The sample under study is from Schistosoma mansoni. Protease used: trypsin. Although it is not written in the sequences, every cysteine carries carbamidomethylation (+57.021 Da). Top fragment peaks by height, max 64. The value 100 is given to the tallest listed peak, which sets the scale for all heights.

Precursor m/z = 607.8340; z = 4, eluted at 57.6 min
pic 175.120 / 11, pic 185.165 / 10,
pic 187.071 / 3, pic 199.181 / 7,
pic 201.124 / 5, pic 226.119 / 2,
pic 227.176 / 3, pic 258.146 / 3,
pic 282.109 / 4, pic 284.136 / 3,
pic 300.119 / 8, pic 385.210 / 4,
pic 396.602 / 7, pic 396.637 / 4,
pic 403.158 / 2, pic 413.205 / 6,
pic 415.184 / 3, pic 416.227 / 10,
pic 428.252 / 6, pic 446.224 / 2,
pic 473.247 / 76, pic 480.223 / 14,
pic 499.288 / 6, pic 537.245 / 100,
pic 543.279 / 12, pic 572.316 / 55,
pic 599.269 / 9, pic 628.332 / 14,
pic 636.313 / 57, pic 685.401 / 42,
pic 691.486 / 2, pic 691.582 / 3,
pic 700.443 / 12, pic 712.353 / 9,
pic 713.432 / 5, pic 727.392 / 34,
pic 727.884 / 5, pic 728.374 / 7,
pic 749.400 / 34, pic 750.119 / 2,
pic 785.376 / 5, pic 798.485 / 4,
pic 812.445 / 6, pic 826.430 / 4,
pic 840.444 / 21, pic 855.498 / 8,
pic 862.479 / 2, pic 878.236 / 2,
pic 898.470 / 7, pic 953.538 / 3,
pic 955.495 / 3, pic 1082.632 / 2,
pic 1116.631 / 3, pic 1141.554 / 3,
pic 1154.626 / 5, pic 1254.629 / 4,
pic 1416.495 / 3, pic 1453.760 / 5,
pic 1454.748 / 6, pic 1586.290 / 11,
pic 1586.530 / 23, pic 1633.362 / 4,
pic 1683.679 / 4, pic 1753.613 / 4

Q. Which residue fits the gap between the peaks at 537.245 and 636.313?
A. Gap: 99.068 | Match: valine (V) | Residue mass: 99.068

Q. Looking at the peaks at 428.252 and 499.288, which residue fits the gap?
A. The interval measures 71.036 and matches alanine (A), residue mass 71.037.

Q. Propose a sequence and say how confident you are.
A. ALKDAEVKPSDIGEIILVGGM[Oxidation]TR (prob. 0.99)

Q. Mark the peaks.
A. 537.245 = y5, 473.247 = y5-CH4SO, 636.313 = y6, 572.316 = y11-H2O++, 685.401 = y7-CH4SO, 749.400 = y7, 727.392 = b7, 480.223 = y4, 628.332 = b6, 175.120 = y1, 416.227 = y4-CH4SO, 599.269 = internal PSDIGE, 855.498 = b8, 300.119 = internal PSD, 199.181 = internal II-CO, 428.252 = b4, 413.205 = internal PSDI, 499.288 = b5, 1453.760 = b14, 798.485 = y8-CH4SO, 282.109 = internal PSD-H2O, 227.176 = internal II, 187.071 = internal DA, 415.184 = internal DAEV, 862.479 = y8